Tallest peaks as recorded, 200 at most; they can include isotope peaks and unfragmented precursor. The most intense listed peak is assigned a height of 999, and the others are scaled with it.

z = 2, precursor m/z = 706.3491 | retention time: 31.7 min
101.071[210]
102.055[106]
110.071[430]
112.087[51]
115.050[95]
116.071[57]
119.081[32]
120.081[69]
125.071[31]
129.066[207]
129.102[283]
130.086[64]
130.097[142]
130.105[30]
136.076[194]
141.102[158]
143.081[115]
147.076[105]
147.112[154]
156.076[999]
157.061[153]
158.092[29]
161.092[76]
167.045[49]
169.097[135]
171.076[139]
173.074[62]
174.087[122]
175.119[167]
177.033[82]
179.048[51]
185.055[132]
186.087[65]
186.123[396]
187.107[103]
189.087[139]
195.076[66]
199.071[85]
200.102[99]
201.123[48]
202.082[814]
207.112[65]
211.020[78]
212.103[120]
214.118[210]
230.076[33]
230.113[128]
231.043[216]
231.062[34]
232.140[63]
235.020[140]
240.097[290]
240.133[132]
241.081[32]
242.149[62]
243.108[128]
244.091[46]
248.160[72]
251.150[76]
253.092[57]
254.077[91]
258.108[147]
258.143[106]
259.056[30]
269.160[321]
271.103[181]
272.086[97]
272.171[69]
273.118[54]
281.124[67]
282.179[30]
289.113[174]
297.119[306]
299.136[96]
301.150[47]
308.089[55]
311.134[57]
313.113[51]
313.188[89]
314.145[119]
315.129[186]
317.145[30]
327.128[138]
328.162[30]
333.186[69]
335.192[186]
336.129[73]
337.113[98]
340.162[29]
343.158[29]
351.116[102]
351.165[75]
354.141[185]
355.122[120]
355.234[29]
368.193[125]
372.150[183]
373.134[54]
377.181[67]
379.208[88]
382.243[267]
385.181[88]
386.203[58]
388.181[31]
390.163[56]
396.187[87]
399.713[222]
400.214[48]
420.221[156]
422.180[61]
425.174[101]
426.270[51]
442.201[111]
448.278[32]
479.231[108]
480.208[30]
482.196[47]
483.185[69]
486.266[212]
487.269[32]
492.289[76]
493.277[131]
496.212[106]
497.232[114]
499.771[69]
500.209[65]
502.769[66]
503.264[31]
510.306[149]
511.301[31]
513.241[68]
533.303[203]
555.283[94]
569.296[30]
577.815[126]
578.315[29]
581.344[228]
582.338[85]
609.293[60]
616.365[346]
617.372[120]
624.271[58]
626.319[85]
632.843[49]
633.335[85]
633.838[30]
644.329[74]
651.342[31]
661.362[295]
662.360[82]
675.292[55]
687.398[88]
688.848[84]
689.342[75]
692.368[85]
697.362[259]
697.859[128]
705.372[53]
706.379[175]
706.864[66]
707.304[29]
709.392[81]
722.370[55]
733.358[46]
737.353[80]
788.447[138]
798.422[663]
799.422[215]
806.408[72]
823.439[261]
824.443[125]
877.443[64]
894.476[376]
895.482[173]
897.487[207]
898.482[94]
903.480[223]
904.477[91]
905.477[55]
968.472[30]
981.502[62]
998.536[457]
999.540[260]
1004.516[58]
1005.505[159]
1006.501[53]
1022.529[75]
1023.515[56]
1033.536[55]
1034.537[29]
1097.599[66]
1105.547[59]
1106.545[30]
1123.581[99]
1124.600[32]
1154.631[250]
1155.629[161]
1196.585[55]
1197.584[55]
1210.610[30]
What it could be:
#1 SNSTQANQAQLLH [0.99]
Modified residues: none | Molecular formula: C57H94N20O22 | Monoisotopic mass: 1410.6852 Da | Precursor mass error: -1.1 ppm | Matched intensity: 30% | Cleavages seen: 11 of 12 | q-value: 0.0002 | Cleavage: one end was not made by the enzyme | Order not shown by the fragments: S1-N2
Annotated peaks: 156.076: y(1), 269.160: y(2), 382.243: y(3), 510.306: y(4), 581.344: y(5), 709.392: y(6), 823.439: y(7), 894.476: y(8), 1022.529: y(9), 1123.581: y(10), 1210.610: y(11), 202.082: b(2), 289.113: b(3), 390.163: b(4), 251.150: y(2)-H2O, 492.289: y(4)-H2O, 493.277: y(4)-NH3, 692.368: y(6)-NH3, 806.408: y(7)-NH3, 877.443: y(8)-NH3, 1005.505: y(9)-NH3, 185.055: b(2)-NH3, 271.103: b(3)-H2O, 272.086: b(3)-NH3, 372.150: b(4)-H2O, 373.134: b(4)-NH3, 500.209: b(5)-H2O, 174.087: a(2), 299.136: internal STQ-H2O, 301.150: internal TQA, 313.188: internal AQL, 314.145: internal QAN, 317.145: internal STQ, 328.162: internal QAQ, 355.234: internal QLL, 385.181: internal ANQA, 388.181: internal STQA, 426.270: internal AQLL, 442.201: internal QANQ, 101.071: imm. Q, 110.071: imm. H, 824.443: y(7) 13C, 895.482: y(8) 13C, 1006.501: y(9)-NH3 13C

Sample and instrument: The sample was obtained from Drosophila melanogaster. Peptides were produced with trypsin as the protease. Fragmentation: HCD; instrument: Q Exactive.